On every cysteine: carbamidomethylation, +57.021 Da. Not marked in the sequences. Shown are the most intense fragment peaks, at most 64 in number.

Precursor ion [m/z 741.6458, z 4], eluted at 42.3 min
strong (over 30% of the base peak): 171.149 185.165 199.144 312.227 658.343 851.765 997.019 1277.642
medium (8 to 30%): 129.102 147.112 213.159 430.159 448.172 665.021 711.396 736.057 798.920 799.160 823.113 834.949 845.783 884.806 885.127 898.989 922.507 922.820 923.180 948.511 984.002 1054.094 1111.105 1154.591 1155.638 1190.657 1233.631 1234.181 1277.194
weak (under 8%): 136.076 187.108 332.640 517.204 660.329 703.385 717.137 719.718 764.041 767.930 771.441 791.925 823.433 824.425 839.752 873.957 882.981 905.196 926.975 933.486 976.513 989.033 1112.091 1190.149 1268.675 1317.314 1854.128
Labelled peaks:
  147.112 y1 +K
  658.343 y6
  1154.591 y21++
  1233.631 y23++ +SA
  851.765 y24+++ +S
  199.144 b2 +VV
  312.227 b3 +L
  997.019 b19++
  665.021 b19+++
  129.102 y1-H2O
  171.149 a2
  185.165 int VL-CO
  187.108 int VS
  213.159 int VL
What it could be:
- VVLVSSASDIPVQSHRTSEISIPADLDK (good)
Modified residues: none
Monoisotopic mass: 2962.5611 Da
Mass error: -2.4 ppm
Matched intensity: 51%
Bonds covered: 8 of 27

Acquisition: The sample under study is from Homo sapiens. Proteolytic enzyme: trypsin. Fragmented by HCD.